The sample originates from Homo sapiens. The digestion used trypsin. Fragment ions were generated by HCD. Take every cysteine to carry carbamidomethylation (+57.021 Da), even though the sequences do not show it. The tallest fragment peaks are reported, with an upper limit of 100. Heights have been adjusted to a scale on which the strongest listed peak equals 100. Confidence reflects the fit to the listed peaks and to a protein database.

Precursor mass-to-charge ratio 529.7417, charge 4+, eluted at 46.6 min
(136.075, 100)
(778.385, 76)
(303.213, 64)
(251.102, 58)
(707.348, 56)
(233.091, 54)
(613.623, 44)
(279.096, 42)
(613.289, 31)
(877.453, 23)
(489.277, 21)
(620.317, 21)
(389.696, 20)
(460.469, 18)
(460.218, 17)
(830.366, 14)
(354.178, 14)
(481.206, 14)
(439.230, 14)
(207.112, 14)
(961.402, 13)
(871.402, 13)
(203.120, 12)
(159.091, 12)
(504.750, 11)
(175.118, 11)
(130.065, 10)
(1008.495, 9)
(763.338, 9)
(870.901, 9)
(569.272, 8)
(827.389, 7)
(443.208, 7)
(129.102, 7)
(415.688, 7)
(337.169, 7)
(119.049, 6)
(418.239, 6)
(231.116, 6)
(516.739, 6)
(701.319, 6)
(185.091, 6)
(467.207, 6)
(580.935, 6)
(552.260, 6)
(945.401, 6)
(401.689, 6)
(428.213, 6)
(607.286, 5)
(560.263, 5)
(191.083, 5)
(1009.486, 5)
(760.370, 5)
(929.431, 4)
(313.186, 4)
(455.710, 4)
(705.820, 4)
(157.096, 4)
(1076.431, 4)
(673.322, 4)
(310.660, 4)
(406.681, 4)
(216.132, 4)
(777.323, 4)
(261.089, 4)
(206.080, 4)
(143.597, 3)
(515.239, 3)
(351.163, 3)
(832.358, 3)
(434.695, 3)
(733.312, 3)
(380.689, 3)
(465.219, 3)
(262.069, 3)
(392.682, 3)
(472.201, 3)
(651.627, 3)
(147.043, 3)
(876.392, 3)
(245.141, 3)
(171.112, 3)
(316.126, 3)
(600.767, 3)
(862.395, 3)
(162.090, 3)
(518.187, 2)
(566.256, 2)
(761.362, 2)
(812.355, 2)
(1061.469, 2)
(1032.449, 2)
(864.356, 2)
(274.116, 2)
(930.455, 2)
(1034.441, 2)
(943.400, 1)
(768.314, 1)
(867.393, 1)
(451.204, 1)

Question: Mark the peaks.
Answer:
immonium Y: 136.075
y2-17^2: 143.597
internal PS-28: 157.096
immonium W: 159.091
internal VA: 171.112
y1: 175.118
internal PS: 185.091
internal MV-28: 203.120
internal SK: 216.132
internal MV: 231.116
y4^2: 245.141
a2: 251.102
b2-18: 261.089
internal SW: 274.116
b2: 279.096
y2: 303.213
y5^2: 310.660
internal PSK: 313.186
internal WE: 316.126
y6^2: 354.178
y7-18^2: 380.689
y7^2: 389.696
y3: 418.239
internal DPSK: 428.213
y8^2: 439.230
y16^4: 460.218
y16^4 iso1: 460.469
b8-18^2: 481.206
y4: 489.277
y9^2: 504.750
internal DSWE: 518.187
y10-18^2: 560.263
y10^2: 569.272
y15^3: 580.935
y16^3: 613.289
y16^3 iso1: 613.623
y5: 620.317
y17^3: 651.627
internal PSKDSW: 701.319
y12^2: 705.820
y6: 707.348
y7-18: 760.370
y7-17: 761.362
y13^2: 763.338
y7: 778.385
y14^2: 827.389
y15-17^2: 862.395
y15^2: 870.901
y15^2 iso1: 871.402
y8: 877.453
b8-18: 961.402
y9: 1008.495

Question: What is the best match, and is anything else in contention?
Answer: YDPSKDSWEMVASMADKR (prob. 0.99)